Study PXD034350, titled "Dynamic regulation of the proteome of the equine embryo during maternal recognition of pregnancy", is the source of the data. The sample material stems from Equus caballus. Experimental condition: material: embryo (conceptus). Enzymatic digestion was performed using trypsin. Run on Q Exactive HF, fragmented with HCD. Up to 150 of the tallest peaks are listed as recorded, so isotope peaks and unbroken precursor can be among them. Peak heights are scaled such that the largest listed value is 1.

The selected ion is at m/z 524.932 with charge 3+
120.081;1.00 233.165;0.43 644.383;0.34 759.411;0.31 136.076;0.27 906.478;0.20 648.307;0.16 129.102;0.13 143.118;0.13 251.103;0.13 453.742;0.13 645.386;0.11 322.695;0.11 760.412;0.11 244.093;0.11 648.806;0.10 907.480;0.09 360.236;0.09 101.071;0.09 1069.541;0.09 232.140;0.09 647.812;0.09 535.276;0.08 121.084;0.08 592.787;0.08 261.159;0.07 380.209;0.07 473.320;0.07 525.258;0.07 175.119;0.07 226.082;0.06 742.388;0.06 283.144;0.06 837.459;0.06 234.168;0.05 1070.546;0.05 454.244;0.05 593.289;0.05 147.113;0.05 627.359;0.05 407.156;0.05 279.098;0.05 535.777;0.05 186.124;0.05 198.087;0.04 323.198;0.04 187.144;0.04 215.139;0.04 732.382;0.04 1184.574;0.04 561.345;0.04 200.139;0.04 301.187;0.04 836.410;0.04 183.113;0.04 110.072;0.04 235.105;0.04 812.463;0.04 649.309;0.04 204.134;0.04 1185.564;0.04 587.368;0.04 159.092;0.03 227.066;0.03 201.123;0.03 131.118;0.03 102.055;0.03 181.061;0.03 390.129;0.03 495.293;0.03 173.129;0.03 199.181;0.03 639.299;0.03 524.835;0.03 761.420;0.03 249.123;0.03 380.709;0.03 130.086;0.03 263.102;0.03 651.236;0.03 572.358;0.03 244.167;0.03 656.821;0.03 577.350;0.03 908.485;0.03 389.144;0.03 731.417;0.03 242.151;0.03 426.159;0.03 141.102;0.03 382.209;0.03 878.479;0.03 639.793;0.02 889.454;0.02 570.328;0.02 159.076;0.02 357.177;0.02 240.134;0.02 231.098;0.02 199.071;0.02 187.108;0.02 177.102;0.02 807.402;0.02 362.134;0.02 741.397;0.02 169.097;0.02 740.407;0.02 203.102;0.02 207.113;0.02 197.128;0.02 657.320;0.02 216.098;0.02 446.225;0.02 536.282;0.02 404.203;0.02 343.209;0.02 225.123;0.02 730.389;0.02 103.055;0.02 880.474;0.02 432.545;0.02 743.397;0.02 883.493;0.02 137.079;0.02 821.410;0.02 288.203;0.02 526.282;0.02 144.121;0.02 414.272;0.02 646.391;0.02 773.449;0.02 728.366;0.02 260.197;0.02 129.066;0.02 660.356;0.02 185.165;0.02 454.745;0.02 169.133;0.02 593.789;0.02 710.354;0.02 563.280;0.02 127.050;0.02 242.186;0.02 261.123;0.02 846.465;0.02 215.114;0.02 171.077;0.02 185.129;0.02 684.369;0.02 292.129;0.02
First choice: FLQDYFDGNLK(cam)R
Probability correct: 75%
Observed mass: 1571.774 Da
Ions assigned: 175.119 is y1, 360.236 is y2, 473.320 is y3, 587.368 is y4, 644.383 is y5, 322.695 is y5 2+, 759.411 is y6, 380.209 is y6 2+, 906.478 is y7, 453.742 is y7 2+, 1069.541 is y8, 535.276 is y8 2+, 1184.574 is y9, 592.787 is y9 2+, 656.821 is y10 2+, 261.159 is b2, 343.209 is y2-NH3, 627.359 is y5-NH3, 741.397 is y6-H2O, 742.388 is y6-NH3, 889.454 is y7-NH3, 647.812 is y10-H2O 2+, 648.307 is y10-NH3 2+, 233.165 is a2, 216.098 is int. QD-CO, 235.105 is int. FD-CO, 242.151 is int. LQ, 244.093 is int. QD, 251.103 is int. DY-CO, 263.102 is int. FD, 279.098 is int. DY, 357.177 is int. LQD, 407.156 is int. QDY, 101.071 is imm. Q, 120.081 is imm. F, 136.076 is imm. Y, 121.084 is imm. F isotope, 137.079 is imm. Y isotope, 234.168 is a2 isotope, 323.198 is y5 2+ isotope, 380.709 is y6 2+ isotope, 454.244 is y7 2+ isotope, 454.745 is y7 2+ 2nd isotope, 535.777 is y8 2+ isotope, 536.282 is y8 2+ 2nd isotope, 593.289 is y9 2+ isotope, 593.789 is y9 2+ 2nd isotope, 645.386 is y5 isotope, 646.391 is y5 2nd isotope, 648.806 is y10-NH3 2+ isotope, 649.309 is y10-NH3 2+ 2nd isotope, 657.320 is y10 2+ isotope, 743.397 is y6-NH3 isotope, 760.412 is y6 isotope, 761.420 is y6 2nd isotope, 907.480 is y7 isotope, 908.485 is y7 2nd isotope, 1070.546 is y8 isotope